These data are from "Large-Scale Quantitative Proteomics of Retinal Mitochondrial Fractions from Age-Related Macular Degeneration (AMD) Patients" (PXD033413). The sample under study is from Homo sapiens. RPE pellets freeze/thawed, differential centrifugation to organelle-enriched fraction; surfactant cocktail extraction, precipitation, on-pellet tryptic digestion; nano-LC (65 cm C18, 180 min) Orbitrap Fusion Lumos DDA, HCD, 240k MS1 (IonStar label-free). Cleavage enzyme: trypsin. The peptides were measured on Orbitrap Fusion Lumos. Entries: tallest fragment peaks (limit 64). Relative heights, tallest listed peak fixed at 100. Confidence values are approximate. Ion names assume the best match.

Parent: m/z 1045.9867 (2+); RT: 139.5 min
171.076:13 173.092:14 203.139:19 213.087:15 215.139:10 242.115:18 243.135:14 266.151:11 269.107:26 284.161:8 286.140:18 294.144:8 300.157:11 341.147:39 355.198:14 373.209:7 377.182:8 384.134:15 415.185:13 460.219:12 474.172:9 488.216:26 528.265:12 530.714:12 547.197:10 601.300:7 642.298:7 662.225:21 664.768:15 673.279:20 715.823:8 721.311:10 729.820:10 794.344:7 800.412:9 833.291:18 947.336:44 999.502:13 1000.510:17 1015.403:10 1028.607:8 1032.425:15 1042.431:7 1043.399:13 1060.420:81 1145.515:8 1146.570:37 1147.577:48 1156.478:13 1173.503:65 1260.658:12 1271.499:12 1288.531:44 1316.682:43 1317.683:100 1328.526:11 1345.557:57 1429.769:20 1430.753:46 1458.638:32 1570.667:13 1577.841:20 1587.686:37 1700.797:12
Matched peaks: y_2 +AI = 203.14 | y_14 = 1429.77 | b_2 +MH = 269.11 | b_3 +D = 384.13 | b_4 +Y = 547.20 | b_5 +D = 662.23 | b_7 +GN = 833.29 | b_8 +N = 947.34 | b_9 +L = 1060.42 | b_9^2+ = 530.71 | b_10 +L = 1173.50 | b_11 +D = 1288.53 | b_12 +G = 1345.56 | b_12^2+ = 673.28 | b_13 +L = 1458.64 | b_13^2+ = 729.82 | b_14 +E = 1587.69 | b_14^2+ = 794.34 | y_4-H2O = 373.21 | b_9-NH3 = 1043.40 | b_10-NH3 = 1156.48 | b_11-NH3 = 1271.50 | b_12-NH3 = 1328.53 | b_12-NH3^2+ = 664.77 | b_13-NH3^2+ = 721.31 | b_14-NH3 = 1570.67 | a_9 = 1032.43 | a_10 = 1145.52 | int TA = 173.09 | int LE-CO = 215.14 | int LE = 243.14 | int LDG = 286.14 | int GLE = 300.16 | int DGLE = 415.19
First choice: MHDYDGNNLLDGLELSTAI
ID confidence: 0.99
Next best: none close
PTMs: none | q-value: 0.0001 | Source protein: Multiple coagulation factor deficiency protein 2 (MCFD2, Q8NI22) | Protein positions: 79-97 | Organism: Homo sapiens | Observed mass: 2089.959 Da | Specificity: one end was not made by the enzyme | Residues whose order the peaks leave open: M1-H2, G6-N7, L15-T17, A18-I19